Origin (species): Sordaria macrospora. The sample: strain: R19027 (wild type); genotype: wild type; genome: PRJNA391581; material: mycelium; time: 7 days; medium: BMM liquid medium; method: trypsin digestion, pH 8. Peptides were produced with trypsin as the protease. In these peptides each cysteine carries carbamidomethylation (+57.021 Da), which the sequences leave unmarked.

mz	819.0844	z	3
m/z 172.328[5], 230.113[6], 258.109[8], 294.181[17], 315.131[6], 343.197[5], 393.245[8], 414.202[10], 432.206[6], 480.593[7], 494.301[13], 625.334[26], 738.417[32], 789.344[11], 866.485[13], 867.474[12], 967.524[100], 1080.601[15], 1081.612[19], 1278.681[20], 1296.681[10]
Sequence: SSTGVEEVELENTLTQIMTVFK
Confidence: probable
Modified residues: none
Calculated mass: 2454.2200 Da
Mass error: +4.6 ppm
Explained intensity: 90%
Cleavages seen: 10 of 21
Taxon: Sordaria macrospora
Neutral mass: 2454.231 Da
Peak annotations:
| m/z | ion |
|---|---|
| 294.181 | y2 +FK |
| 393.245 | y3 +V |
| 494.301 | y4 +T |
| 625.334 | y5 +M |
| 738.417 | y6 +I |
| 866.485 | y7 +Q |
| 967.524 | y8 +T |
| 1080.601 | y9 +L |
| 432.206 | b5 |
| 789.344 | b8 +EEV |
| 1278.681 | y11-NH3 |
| 258.109 | b3-H2O |
| 315.131 | b4-H2O |
| 414.202 | b5-H2O |
| 230.113 | internal TQ |
| 343.197 | internal LTQ |
| 1081.612 | y9 iso1 |